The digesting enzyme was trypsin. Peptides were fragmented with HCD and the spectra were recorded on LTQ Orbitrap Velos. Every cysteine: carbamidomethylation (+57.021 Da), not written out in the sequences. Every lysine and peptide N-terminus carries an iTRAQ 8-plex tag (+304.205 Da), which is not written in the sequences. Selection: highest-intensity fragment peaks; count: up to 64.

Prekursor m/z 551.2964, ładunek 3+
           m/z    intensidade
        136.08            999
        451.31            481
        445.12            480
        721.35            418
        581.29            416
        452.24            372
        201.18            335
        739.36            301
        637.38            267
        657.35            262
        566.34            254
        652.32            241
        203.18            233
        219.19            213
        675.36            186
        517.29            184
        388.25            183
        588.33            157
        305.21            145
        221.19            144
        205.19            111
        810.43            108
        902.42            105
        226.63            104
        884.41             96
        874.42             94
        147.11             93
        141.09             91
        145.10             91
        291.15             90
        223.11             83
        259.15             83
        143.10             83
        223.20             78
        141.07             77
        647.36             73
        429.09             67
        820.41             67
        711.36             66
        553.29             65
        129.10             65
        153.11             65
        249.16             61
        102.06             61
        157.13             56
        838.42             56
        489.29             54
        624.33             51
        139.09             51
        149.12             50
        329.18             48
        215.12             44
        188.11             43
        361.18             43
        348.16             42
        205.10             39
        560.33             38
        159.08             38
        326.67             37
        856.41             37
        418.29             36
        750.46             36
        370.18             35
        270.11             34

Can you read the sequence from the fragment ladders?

Precursor neutral mass is 1650.867 Da (m/z 551.2964, charge state 3+).

y series, C-terminal residue first, counted from water plus a proton (19.018):
y1 451.31: +432.29 = K(+304.21)
y2 566.34: +115.03 = D
y3 637.38: +71.04 = A
y4 750.46: +113.08 = L/I
Gap from the last y ion to MH+: 901.41 = a gap, not read here

For the b series, read from the N-terminus and start from a proton (1.007):
b1 452.24: +451.23 = M(+15.99) with the terminal +304.21
b2 581.29: +129.05 = E
b3 652.32: +71.03 = A
b4 739.36: +87.04 = S
b5 902.42: +163.06 = Y

Peptide: M[Oxidation]EASYLADK | calculated mass: 1650.875 Da. Telling L from I takes more than these masses.

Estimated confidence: confident
Assignments: 102.06 [Imm-E] | 136.08 [Imm-Y] | 141.07 [internal AS-H2O] | 159.08 [internal AS] | 305.21 [tag ion] | 451.31 [y1] | 452.24 [b1] | 517.29 [b2-CH4SO] | 553.29 [a2] | 566.34 [y2] | 581.29 [b2] | 588.33 [b3-CH4SO] | 624.33 [a3] | 637.38 [y3] | 652.32 [b3] | 675.36 [b4-CH4SO] | 711.36 [a4] | 721.35 [b4-H2O] | 739.36 [b4] | 750.46 [y4] | 838.42 [b5-CH4SO] | 874.42 [a5] | 884.41 [b5-H2O] | 902.42 [b5]